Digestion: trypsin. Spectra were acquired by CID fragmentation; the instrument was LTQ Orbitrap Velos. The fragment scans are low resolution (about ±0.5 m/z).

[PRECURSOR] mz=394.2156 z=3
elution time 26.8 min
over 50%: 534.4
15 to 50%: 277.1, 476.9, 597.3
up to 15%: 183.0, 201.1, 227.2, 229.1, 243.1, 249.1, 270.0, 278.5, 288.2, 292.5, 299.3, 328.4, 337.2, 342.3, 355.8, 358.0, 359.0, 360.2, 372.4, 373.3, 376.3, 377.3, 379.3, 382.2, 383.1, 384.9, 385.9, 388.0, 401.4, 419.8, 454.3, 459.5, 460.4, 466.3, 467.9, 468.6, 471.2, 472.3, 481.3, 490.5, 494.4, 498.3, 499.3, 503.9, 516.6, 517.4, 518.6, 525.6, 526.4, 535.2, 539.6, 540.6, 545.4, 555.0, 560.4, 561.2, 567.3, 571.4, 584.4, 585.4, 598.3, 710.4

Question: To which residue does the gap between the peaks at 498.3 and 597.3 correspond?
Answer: Observed 99.0, residue mass 99.1, matched to valine (V).

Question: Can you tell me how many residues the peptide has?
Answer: Peptide length = 10 residues.

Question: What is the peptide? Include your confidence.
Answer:
1. IDNQIVDHVK, probability 0.99

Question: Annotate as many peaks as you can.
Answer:
ion	m/z
y9++	534.4
y8++	476.9
y5	597.3
y9-H2O++	525.6
b4	471.2
y4	498.3
b5	584.4
y5 iso1	598.3
y6++	355.8
a2	201.1
y5++	299.3
y6	710.4
b4 iso1	472.3
y4 iso1	499.3
b5 iso1	585.4

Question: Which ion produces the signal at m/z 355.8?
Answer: mz=355.8; ion=y6++; description=the last 6 residues (IVDHVK), charge 2+

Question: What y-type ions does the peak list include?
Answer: y4, y5, y6, y8 and y9.